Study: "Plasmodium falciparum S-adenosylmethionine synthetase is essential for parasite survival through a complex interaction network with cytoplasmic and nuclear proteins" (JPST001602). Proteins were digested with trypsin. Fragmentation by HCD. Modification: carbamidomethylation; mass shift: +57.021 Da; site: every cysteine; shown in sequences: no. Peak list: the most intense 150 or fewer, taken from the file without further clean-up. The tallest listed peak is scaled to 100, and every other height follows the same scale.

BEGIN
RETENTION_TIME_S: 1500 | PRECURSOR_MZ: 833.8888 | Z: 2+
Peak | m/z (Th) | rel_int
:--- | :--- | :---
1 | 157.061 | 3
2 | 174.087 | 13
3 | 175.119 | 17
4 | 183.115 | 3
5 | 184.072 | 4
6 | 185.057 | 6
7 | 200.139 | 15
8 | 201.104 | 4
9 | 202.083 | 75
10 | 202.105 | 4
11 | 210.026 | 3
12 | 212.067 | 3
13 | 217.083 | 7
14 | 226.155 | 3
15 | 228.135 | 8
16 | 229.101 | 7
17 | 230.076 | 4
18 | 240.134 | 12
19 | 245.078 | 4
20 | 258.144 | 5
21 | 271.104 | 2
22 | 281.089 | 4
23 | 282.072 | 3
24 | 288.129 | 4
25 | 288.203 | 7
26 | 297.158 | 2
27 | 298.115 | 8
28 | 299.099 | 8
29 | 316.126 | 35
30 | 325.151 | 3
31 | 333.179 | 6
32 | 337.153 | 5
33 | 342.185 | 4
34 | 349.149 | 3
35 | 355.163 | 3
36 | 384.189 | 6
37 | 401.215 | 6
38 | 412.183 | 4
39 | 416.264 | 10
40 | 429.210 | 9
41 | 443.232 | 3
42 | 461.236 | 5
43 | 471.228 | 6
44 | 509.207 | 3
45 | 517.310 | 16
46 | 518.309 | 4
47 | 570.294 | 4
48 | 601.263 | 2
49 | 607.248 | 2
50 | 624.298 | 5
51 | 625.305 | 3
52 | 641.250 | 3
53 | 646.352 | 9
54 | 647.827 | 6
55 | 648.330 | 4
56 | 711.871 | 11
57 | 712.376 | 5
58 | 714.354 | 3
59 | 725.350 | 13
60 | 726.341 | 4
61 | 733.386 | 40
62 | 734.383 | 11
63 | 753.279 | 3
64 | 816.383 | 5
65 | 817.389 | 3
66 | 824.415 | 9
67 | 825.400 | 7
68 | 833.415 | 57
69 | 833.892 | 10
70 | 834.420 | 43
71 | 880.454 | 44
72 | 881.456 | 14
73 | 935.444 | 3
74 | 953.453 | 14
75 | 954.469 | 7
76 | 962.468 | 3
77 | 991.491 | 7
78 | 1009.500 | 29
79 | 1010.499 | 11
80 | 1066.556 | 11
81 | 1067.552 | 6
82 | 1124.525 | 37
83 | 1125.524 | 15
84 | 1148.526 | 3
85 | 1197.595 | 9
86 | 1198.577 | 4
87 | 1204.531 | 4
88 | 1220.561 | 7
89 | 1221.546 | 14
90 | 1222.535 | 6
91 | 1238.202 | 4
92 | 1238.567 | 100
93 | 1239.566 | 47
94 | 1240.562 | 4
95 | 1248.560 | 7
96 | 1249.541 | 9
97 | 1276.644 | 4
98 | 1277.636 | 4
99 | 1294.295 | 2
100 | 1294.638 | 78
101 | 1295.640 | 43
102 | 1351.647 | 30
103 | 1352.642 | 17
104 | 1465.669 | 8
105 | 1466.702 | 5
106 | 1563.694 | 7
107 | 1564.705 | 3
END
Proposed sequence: NSNINDEFSETQLR
Confidence in the match: almost certain
Competing matches: -
PTMs: none; Formula: C68H107N21O28; Mass error: +2.2 ppm; Bond coverage: 12 of 13; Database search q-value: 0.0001
Peak identities: 1238.567: y10, 202.083: b2, 1239.566: y10 13C, 880.454: y7, 733.386: y6, 1124.525: y9, 316.126: b3, 1351.647: y11, 1009.500: y8, 175.119: y1, 1352.642: y11 13C, 517.310: y4, 1125.524: y9 13C, 200.139: internal NI-28, 1221.546: y10-17, 881.456: y7 13C, 174.087: a2, 1010.499: y8 13C, 734.383: y6 13C, 833.892: p^2, 416.264: y3, 646.352: y5, 429.210: b4, 228.135: internal NI, 299.099: b3-17, 298.115: b3-18, 991.491: y8-18, 1220.561: y10-18, 217.083: internal SE, 288.203: y2, 401.215: a4, 185.057: b2-17, 412.183: b4-17, 288.129: a3, 245.078: internal DE, 518.309: y4 13C, 230.076: internal ND, 184.072: b2-18, 1240.562: y10 13C2, 641.250: b6-17